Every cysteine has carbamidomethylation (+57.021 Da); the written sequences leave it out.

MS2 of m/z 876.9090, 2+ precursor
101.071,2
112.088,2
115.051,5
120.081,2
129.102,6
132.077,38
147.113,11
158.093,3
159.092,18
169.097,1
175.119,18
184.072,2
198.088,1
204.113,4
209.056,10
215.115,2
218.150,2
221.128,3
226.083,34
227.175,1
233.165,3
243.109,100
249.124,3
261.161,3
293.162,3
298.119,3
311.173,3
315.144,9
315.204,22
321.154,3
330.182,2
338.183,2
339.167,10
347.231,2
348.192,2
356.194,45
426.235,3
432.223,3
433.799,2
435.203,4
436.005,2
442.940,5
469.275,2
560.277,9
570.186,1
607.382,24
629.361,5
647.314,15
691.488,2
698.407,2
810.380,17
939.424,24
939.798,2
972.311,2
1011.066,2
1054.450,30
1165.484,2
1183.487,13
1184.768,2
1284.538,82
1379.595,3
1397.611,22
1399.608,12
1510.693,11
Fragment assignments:
y1: 175.119
y3: 432.223
y5: 560.277
y6: 647.314
y7: 810.380
y8: 939.424
y9: 1054.450
y10: 1183.487
y11: 1284.538
y12: 1397.611
y13: 1510.693
b2: 243.109
b3: 356.194
b4: 469.275
y1-NH3: 158.093
y10-H2O: 1165.484
y12-H2O: 1379.595
b2-NH3: 226.083
b3-H2O: 338.183
b3-NH3: 339.167
a2: 215.115
int(LL): 227.175
immonium Q: 101.071
immonium R-NH3: 112.088
Assignment: NQLLTEDEYSGAQER [0.99]
Molecular formula: C72H113N21O30; Calculated mass: 1751.7962 Da; Mass error: +4.1 ppm; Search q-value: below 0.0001

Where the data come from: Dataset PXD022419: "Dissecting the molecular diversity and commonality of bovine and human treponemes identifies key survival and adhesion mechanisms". The proteins were cleaved with trypsin. The spectra were recorded on Q Exactive.